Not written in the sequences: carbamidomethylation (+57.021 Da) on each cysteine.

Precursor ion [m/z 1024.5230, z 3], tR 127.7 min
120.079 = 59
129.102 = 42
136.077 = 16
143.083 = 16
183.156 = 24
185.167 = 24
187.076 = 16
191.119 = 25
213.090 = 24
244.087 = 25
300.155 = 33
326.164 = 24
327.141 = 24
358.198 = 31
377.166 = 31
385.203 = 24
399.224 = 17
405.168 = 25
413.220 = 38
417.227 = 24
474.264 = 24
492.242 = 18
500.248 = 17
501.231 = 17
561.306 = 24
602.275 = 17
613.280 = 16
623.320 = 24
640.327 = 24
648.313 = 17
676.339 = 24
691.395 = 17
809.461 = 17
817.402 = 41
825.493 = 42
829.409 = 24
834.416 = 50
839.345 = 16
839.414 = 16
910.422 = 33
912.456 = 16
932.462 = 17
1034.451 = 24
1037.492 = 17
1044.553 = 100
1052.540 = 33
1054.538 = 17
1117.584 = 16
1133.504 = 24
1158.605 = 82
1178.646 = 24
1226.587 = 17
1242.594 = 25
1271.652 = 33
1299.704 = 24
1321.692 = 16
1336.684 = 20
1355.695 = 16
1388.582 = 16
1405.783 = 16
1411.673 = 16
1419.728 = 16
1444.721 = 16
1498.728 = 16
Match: AFADALEVIPMALAENSGLNPIQTMAEVR
Certainty: weak
Measured neutral mass: 3070.547 Da
Peak annotations:
474.264 → y4
834.416 → y7
1044.553 → y9
1271.652 → y11
817.402 → b8
1158.605 → b11
191.119 → a2
300.155 → internal DAL
413.220 → internal IPMA
120.079 → immonium F

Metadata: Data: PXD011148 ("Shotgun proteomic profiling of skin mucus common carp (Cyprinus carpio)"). Material from Cyprinus carpio was analysed. The sample: material: skin mucus; treatment: Ichthyophthirius multifiliis exposure by cohabitation; time: 9 days post-exposure; group: exposed 9 days. The digest was prepared with trypsin. Measurements were performed with TripleTOF 5600 as the instrument.